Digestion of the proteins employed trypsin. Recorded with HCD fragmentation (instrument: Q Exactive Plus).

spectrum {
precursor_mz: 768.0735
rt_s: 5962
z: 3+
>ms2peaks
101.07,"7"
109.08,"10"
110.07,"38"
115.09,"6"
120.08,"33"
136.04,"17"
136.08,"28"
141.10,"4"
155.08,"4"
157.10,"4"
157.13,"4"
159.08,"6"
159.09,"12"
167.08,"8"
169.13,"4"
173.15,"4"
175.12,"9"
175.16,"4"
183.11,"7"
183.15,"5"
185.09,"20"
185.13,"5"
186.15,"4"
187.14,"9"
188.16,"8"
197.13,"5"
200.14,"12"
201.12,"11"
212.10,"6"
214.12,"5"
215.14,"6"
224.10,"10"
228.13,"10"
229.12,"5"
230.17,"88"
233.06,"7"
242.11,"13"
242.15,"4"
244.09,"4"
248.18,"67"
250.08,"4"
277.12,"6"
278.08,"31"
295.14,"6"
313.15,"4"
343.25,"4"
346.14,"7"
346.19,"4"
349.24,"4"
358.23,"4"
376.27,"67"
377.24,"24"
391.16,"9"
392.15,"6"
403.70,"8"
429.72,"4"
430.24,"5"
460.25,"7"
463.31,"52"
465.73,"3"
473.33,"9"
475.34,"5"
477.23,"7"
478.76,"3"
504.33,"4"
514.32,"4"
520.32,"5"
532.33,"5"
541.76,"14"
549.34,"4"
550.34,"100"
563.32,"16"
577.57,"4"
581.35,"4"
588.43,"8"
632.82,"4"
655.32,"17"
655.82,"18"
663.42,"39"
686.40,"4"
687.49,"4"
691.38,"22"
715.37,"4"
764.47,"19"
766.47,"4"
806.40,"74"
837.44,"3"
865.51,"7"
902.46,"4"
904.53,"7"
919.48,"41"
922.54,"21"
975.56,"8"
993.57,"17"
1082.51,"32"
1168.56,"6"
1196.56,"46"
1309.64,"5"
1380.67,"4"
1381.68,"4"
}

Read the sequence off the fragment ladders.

In neutral form, the 3+ precursor at m/z 768.0735 has a mass of 2301.199 Da.

The y ions, taken from the C-terminus, build up from water plus a proton (19.018):
y1 376.27: +357.25 = K(+229.16)
y2 463.31: +87.04 = S
y3 550.34: +87.03 = S
y4 663.42: +113.08 = L/I
y5 764.47: +101.05 = T
y6 865.51: +101.04 = T
y7 922.54: +57.03 = G
y8 993.57: +71.03 = A
MH+ - last y ion: 1308.64 = an unresolved gap

b ladder (N-terminus first), start = proton (1.007):
b1 377.24: +376.23 = F with the terminal +229.16
b2 563.32: +186.08 = W
b3 691.38: +128.06 = Q
b4 806.40: +115.02 = D
b5 919.48: +113.08 = L/I
b6 1082.51: +163.03 = M(+31.99)
b7 1196.56: +114.05 = N
b8 1309.64: +113.08 = L/I
b9 1380.67: +71.03 = A

The assignment is [+229.1629]-FWQDLM[+31.9898]NIAGTTLSSK[+229.1629], and calculation gives its mass as 2301.208 Da. The mass differences alone cannot distinguish L from I.

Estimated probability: 0.90
Fragment annotation: 101.07 Imm-Q, 120.08 Imm-F, 157.13 int(IA-CO), 159.08 int(GT), 159.09 Imm-W, 183.11 int(LS-H2O), 185.13 int(IA), 187.14 int(TL-CO), 197.13 int(TL-H2O), 200.14 int(NI-CO), 201.12 int(LS), 215.14 int(TL), 228.13 int(NI), 229.12 int(DL), 230.17 tag ion, 242.15 int(IAG), 244.09 int(QD), 250.08 int(M[+31.9898]N-CO), 277.12 int(LM[+31.9898]), 278.08 int(M[+31.9898]N), 349.24 a1+, 376.27 y1+, 377.24 b1+, 391.16 int(LM[+31.9898]N), 392.15 int(DLM[+31.9898]), 463.31 y2+, 532.33 y3-H2O+, 550.34 y3+, 563.32 b2+, 663.42 y4+, 691.38 b3+, 764.47 y5+, 806.40 b4+, 865.51 y6+, 902.46 b5-NH3+, 904.53 y7-H2O+, 919.48 b5+, 922.54 y7+, 975.56 y8-H2O+, 993.57 y8+, 1082.51 b6+, 1168.56 a7+, 1196.56 b7+, 1309.64 b8+, 1380.67 b9+, 1381.68 b9+ 13C